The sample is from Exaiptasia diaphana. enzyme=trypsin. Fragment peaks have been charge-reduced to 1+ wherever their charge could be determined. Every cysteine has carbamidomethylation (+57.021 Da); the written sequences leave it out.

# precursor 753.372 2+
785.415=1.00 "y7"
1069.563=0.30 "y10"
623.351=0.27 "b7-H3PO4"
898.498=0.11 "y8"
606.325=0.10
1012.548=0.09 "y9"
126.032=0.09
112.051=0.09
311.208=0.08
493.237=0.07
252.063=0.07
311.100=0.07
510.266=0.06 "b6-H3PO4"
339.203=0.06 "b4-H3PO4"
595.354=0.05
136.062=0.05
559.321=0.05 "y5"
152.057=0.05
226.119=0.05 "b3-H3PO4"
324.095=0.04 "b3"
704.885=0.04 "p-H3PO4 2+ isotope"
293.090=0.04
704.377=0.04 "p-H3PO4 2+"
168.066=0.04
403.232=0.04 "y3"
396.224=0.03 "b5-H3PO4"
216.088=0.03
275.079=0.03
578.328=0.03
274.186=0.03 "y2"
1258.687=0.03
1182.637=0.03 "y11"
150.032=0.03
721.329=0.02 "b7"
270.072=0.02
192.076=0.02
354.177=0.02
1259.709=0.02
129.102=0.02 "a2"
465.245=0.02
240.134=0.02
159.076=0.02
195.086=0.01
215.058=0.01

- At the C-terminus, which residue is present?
  R, that is, arginine.

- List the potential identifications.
  GVS[Phospho]LGNIPEGVEVR
Confidence: secure, 99%

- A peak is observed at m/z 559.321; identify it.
  The peak at m/z 559.321 is y5: the last 5 residues (GVEVR), charge 1+.

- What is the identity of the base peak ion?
  The ion y7 gives the peak at m/z 785.415; it corresponds to the last 7 residues (PEGVEVR), charge 1+.

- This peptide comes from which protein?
  EF-hand domain-containing protein (A0A913X465), residues 85 to 98.

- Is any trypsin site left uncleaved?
  There are none.